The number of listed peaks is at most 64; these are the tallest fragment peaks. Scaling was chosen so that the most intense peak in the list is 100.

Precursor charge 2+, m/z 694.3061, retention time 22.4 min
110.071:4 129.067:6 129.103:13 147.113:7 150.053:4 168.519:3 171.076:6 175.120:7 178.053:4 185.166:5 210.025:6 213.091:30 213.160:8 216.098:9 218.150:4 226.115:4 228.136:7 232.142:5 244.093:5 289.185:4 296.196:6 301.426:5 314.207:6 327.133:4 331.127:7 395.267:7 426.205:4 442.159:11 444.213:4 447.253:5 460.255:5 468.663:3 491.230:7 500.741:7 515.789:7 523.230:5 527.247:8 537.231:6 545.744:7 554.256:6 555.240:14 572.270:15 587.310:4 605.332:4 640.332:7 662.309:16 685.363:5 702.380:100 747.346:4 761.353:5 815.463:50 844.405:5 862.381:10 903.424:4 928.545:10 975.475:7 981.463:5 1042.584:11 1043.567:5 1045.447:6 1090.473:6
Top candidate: GEGVHM[+15.9949]WDVEGR (90%)
Formula: C58H86N18O20S
Matched intensity: 13%
Bond coverage: 6 of 11
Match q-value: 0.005
Protein: Ornithine aminotransferase, mitochondrial isoform X1 (oat, A0AC58GW67)
Residues: 70-81
Protein's organism: Danio rerio
Order taken from the database: G1-G3, H5-M6, W7-D8, V9-E10
Annotated peaks:
110.071 4 immonium H
129.067 6 unknown
129.103 13 unknown
147.113 7 unknown
150.053 4 unknown
168.519 3 unknown
171.076 6 unknown
175.120 7 y1
178.053 4 unknown
185.166 5 unknown
210.025 6 unknown
213.091 30 unknown
213.160 8 unknown
216.098 9 a3
218.150 4 unknown
226.115 4 unknown
228.136 7 unknown
232.142 5 y2
244.093 5 b3
289.185 4 unknown
296.196 6 unknown
301.426 5 unknown
314.207 6 unknown
327.133 4 unknown
331.127 7 unknown
395.267 7 unknown
426.205 4 unknown
442.159 11 unknown
444.213 4 unknown
447.253 5 unknown
460.255 5 y4
468.663 3 unknown
491.230 7 y8-CH4SO^2
500.741 7 unknown
515.789 7 unknown
523.230 5 y8^2
527.247 8 unknown
537.231 6 unknown
545.744 7 unknown
554.256 6 unknown
555.240 14 unknown
572.270 15 unknown
587.310 4 unknown
605.332 4 unknown
640.332 7 unknown
662.309 16 precursor-CH4SO^2
685.363 5 unknown
702.380 100 unknown
747.346 4 unknown
761.353 5 y6
815.463 50 unknown
844.405 5 unknown
862.381 10 unknown
903.424 4 unknown
928.545 10 unknown
975.475 7 unknown
981.463 5 unknown
1042.584 11 unknown
1043.567 5 unknown
1045.447 6 y8
1090.473 6 unknown

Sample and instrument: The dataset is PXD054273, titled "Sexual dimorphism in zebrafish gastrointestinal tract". The sample originates from Danio rerio. Experimental condition: material: gastrointestinal tract. Digested with trypsin. Spectra were acquired by HCD fragmentation; the instrument was Q Exactive HF.